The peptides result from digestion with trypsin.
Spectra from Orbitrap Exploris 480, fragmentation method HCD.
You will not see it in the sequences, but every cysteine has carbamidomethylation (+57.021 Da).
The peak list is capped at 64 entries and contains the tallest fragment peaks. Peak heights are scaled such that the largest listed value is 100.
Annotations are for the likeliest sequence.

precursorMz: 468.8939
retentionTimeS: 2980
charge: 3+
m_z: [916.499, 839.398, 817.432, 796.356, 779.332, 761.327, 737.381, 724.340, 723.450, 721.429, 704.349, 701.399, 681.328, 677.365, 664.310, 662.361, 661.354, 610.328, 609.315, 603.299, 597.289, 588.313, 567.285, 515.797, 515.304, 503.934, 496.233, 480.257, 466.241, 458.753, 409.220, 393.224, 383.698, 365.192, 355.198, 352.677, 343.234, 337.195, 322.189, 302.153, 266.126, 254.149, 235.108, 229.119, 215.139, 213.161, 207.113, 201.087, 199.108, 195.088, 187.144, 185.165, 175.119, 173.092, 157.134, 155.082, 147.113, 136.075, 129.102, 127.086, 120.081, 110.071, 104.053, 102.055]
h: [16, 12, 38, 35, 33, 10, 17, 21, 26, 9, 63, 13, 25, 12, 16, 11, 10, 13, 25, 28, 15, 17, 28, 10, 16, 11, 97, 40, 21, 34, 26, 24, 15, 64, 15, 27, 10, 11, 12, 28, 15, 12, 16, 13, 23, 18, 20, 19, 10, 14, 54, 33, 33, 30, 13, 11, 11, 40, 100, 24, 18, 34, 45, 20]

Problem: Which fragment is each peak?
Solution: 175.119: y1 +R; 322.189: y2 +F; 393.224: y3 +A; 480.257: y4 +S; 567.285: y5 +S; 681.328: y6 +N; 796.356: y7 +D; 195.088: b2 +HG; 266.126: b3 +A; 365.192: b4 +V; 496.233: b5 +M; 609.315: b6 +I; 724.340: b7 +D; 664.310: y6-NH3; 779.332: y7-NH3; 597.289: y11-NH3++; 337.195: a4; 302.153: internal-AVM; 104.053: imm. M; 110.071: imm. H; 120.081: imm. F

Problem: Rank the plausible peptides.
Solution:
1) HGAVMIDNSSAFR (confidence 99%)
Probable second peptide in the scan: LKTPENGTIVITHYQR, 4+, precursor 468.26. Ions: 343.234: b3; 466.241: y3; 603.299: y4; 704.349: y5; 817.432: y6; 916.499: y7